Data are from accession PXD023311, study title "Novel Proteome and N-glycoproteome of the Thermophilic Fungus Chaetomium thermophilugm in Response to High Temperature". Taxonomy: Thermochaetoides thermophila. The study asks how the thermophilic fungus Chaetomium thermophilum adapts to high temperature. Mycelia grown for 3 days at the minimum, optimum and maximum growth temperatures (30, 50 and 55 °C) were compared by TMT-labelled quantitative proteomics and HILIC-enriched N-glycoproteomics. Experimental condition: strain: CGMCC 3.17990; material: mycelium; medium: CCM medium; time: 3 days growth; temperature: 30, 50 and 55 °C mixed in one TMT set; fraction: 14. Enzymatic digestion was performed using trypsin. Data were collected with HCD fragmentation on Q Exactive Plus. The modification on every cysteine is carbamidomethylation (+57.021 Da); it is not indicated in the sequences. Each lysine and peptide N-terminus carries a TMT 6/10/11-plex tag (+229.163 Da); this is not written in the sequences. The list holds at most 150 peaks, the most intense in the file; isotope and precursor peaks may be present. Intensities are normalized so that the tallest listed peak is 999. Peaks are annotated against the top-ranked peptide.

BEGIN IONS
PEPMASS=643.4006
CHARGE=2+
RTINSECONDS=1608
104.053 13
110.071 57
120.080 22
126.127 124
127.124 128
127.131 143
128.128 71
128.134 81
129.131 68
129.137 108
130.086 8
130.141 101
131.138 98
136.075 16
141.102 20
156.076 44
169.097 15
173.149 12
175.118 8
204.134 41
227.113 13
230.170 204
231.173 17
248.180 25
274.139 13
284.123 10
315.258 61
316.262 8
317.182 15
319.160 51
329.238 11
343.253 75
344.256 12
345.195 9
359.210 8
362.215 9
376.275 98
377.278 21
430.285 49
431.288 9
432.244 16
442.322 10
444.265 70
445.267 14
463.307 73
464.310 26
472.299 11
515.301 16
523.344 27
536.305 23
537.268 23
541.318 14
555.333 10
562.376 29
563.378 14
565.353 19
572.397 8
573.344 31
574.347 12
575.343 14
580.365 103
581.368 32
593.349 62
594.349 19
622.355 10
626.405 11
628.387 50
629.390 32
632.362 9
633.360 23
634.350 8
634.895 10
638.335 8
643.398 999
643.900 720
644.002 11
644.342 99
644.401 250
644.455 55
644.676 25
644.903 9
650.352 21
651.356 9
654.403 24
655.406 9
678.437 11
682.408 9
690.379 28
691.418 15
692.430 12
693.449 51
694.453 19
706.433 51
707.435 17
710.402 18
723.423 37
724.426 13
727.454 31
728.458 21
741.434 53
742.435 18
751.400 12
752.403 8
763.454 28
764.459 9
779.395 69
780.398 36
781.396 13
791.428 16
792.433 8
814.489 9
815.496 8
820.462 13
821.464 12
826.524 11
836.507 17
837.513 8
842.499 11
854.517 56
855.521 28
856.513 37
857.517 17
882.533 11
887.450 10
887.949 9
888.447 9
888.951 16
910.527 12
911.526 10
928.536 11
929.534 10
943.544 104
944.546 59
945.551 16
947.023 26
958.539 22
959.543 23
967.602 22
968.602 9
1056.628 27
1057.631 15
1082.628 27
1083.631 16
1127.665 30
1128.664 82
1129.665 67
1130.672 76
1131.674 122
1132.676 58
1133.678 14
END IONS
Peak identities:
376.28,y1
523.34,y2
580.37,y3
693.45,y4
856.51,y5
943.54,y6
343.25,b1
430.29,b2
593.35,b3
706.43,b4
763.45,b5
910.53,b6
575.34,b3-H2O
315.26,a1
565.35,a3
678.44,a4
882.53,a6
643.40,p++
120.08,Imm-F
136.08,Imm-Y
230.17,cleaved tag
126.13,tag reporter
127.12,tag reporter
127.13,tag reporter
128.13,tag reporter
128.13,tag reporter
129.13,tag reporter
129.14,tag reporter
130.14,tag reporter
131.14,tag reporter
231.17,cleaved tag 13C
316.26,a1 13C
344.26,b1 13C
377.28,y1 13C
431.29,b2 13C
581.37,y3 13C
594.35,b3 13C
643.90,p++ 13C
644.40,p++ 13C2
644.90,p++ 13C3
694.45,y4 13C
707.44,b4 13C
764.46,b5 13C
857.52,y5 13C
911.53,b6 13C
944.55,y6 13C
945.55,y6 13C2
Rank 1: ISYIGFK
Est. probability: 99%
Competing matches: nothing close
PTMs: only the fixed ones
Chemical formula: C57[13C]8H102N10[15N]2O14
Calculated monoisotopic mass: 1284.7848 Da
Explained intensity: 63%
Cleavages seen: 6 of 6
Source protein: PITH domain-containing protein (CTHT_0002510, G0RZC8)
Position in protein: 1165-1171
Order taken from the database: none